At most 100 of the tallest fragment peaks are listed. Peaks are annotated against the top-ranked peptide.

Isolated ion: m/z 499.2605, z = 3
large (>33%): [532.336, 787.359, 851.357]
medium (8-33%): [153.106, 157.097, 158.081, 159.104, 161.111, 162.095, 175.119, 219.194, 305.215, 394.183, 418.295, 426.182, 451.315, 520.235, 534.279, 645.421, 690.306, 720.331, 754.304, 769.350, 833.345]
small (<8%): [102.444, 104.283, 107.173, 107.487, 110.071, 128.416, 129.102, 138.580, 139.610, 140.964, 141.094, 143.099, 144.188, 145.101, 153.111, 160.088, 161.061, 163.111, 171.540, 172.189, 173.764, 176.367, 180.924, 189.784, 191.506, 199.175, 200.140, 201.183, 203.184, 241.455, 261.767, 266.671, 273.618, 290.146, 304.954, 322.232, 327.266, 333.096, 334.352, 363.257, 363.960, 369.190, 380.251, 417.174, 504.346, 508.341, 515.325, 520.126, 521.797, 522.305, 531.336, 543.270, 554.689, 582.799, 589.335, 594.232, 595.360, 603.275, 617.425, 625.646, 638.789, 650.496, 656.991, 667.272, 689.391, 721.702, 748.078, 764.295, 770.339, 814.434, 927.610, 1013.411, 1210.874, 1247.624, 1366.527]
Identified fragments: y(1) +R at 175.119, y(2) +D at 290.146, y(4) +TE at 520.235, y(5) +M[Oxidation] at 667.272, y(6) +S at 754.304, y(7) +P at 851.357, y(7)(2+) at 426.182, b(1) +[iTRAQ8plex]-I at 418.295, b(2) +N at 532.336, b(3) +I at 645.421, y(5)-CH4SO at 603.275, y(6)-CH4SO at 690.306, y(7)-CH4SO at 787.359, y(7)-H2O at 833.345, y(7)-CH4SO(2+) at 394.183, y(7)-H2O(2+) at 417.174, a(2) at 504.346, a(3) at 617.425, intact tag at 305.215
Call: [iTRAQ8plex]-INIPSM[Oxidation]TEDR - 0.99
Modifications: an iTRAQ 8-plex tag on the N-terminus and oxidation on M6 | Molecular formula: C55[13C]7H106N17[15N]O22S | Theoretical neutral mass: 1494.7655 Da | Mass error: -3.9 ppm | Share of listed intensity explained: 50% | Observed mass: 1494.760 Da | Residues the ladder does not order: T7-E8

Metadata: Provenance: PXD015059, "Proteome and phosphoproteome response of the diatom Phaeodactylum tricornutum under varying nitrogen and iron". The sample was obtained from Phaeodactylum tricornutum. Sample conditions: material: cells; fraction: fraction 4. For these measurements the instrument was LTQ Orbitrap Velos.